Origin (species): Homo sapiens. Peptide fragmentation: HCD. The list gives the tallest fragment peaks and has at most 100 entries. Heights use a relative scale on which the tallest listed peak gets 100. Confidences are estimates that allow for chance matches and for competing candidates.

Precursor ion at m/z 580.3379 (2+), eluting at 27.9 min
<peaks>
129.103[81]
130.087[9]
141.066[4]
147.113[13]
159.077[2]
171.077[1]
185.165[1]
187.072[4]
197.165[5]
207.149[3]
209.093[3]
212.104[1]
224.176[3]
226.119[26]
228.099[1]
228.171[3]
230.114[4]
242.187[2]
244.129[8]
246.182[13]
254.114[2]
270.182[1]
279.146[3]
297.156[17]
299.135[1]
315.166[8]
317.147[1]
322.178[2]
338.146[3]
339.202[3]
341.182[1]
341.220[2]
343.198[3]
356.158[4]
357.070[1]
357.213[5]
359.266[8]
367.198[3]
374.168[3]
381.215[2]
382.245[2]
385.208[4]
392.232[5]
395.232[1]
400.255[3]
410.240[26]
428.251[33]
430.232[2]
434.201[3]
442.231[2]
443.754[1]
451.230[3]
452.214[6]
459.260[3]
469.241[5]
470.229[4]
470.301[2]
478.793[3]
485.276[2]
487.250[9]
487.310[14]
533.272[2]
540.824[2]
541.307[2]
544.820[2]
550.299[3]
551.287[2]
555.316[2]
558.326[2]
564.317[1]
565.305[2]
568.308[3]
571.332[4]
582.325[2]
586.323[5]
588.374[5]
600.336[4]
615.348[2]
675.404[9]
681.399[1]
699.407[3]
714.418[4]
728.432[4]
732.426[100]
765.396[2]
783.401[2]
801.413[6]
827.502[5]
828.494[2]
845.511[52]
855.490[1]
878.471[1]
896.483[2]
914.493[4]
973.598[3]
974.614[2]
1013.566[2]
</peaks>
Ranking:
#1 ADKLGSTQIVK, very strong
Mass error: +0.4 ppm
Matched intensity: 74%
Protein's organism: Homo sapiens
Observed mass: 1158.661 Da
Residues whose order the peaks leave open: T7-Q8
Annotation: y(7) at 732.426; y(1)-H2O at 129.103; y(8) at 845.511; b(4) at 428.251; b(4)-H2O at 410.240; b(3)-H2O at 297.156; y(9) 2+ at 487.310; y(1) at 147.113; y(2) at 246.182; y(1)-NH3 at 130.087; y(6) at 675.404; internal DK at 244.129; y(3) at 359.266; b(3) at 315.166; b(8) at 801.413; y(5) at 588.374; internal DKL at 357.213; y(8)-H2O at 827.502; internal TQ at 230.114; b(9) at 914.493; y(7)-H2O at 714.418; b(2) at 187.072; prec-H2O 2+ at 571.332; y(9)-NH3 2+ at 478.793; y(9) at 973.598; internal GSTQ at 374.168; a(4) at 400.255; y(2)-H2O at 228.171; internal TQI at 343.198; y(10) 2+ at 544.820; y(4)-NH3 at 470.301; b(5) at 485.276; b(10) at 1013.566; b(9)-H2O at 896.483; a(2) at 159.077; b(8)-H2O at 783.401; internal QIV at 341.220; internal STQI at 430.232; internal KL at 242.187; internal STQ-H2O at 299.135; internal TQ-H2O at 212.104; internal STQ at 317.147